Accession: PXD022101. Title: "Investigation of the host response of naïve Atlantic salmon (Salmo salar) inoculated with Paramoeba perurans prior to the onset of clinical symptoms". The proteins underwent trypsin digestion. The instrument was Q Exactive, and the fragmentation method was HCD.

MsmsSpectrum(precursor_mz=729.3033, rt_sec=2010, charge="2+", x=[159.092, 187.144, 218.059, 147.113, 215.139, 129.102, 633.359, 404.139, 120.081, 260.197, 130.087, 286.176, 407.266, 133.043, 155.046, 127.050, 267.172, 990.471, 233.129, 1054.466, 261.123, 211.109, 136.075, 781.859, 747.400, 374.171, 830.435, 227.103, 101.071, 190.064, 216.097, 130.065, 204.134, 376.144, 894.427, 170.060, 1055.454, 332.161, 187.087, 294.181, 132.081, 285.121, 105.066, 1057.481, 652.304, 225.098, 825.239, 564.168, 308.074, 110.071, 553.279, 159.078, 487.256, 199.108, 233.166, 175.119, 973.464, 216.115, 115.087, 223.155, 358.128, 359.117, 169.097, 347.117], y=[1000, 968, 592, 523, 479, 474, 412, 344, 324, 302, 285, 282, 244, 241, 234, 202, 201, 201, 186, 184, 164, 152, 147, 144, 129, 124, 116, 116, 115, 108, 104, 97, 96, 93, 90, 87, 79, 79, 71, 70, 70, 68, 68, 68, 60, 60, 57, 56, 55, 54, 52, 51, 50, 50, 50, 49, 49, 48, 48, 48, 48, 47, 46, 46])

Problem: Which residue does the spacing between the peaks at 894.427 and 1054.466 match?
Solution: Observed 160.039, residue mass 160.031, matched to cysteine (C) with carbamidomethylation.

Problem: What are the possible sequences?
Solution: {"C[+57.0215]GWC[+57.0215]M[+15.9949]NPEFLK": "high, 99%"}

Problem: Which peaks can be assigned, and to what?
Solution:
ion	m/z
y1+	147.113
y2+	260.197
y3+	407.266
y5+	633.359
y6+	747.400
y7+	894.427
y8+	1054.466
b2+	218.059
b3+	404.139
b4+	564.168
b6+	825.239
y1-H2O+	129.102
y1-NH3+	130.087
y7-CH4SO+	830.435
y8-CH4SO+	990.471
a1+	133.043
a2+	190.064
a3+	376.144
internal PE-CO	199.108
internal PE	227.103
internal C[+57.0215]M[+15.9949]	308.074
internal WC[+57.0215]	347.117
internal PEF	374.171
internal PEFL	487.256
immonium F	120.081
immonium W	159.092